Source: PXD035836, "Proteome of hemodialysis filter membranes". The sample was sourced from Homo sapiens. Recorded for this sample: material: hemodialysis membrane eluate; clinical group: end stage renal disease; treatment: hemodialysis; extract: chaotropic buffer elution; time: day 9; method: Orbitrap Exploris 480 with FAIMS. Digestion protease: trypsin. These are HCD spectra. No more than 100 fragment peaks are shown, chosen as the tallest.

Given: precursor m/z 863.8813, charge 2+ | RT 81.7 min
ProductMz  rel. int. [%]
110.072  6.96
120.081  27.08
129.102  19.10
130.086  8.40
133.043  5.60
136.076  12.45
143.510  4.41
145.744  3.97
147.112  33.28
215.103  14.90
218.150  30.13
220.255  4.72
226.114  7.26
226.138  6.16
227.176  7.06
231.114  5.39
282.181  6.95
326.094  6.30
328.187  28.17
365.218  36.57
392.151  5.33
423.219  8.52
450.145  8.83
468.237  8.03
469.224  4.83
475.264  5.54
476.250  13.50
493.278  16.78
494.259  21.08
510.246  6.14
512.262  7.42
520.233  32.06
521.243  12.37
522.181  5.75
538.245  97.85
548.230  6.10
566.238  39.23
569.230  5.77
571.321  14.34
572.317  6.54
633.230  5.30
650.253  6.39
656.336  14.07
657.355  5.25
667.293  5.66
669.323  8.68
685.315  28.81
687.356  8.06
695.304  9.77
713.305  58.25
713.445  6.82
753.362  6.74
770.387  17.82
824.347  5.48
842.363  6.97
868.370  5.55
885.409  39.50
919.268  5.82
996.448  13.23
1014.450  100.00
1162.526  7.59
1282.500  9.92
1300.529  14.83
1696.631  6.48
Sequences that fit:
* VDLVDFEDNYQFAK, carrying an aluminium ion in place of three protons (+23.958 Da) at an undetermined site	90%
Source protein: Ficolin-2 (FCN2, Q15485)
Precursor neutral mass: 1725.748 Da
Ion assignments: immonium F = 120.08, y1-H2O = 129.10, y1-NH3 = 130.09, immonium Y = 136.08, y1 = 147.11, b2 = 215.10, y2 = 218.15, b3 = 328.19, y3 = 365.22, y4-H2O = 475.26, y4-NH3 = 476.25, y4 = 493.28, internal EDNY = 522.18, a5 = 538.25, b5-H2O = 548.23, b5 = 566.24, y5 = 656.34, a6 = 685.32, b6-H2O = 695.30, b6 = 713.31, y6-NH3 = 753.36, y6 = 770.39, b7-H2O = 824.35, b7 = 842.36, y7-NH3 = 868.37, y7 = 885.41, y8-H2O = 996.45, y8 = 1014.45, y10-H2O = 1282.50, y10 = 1300.53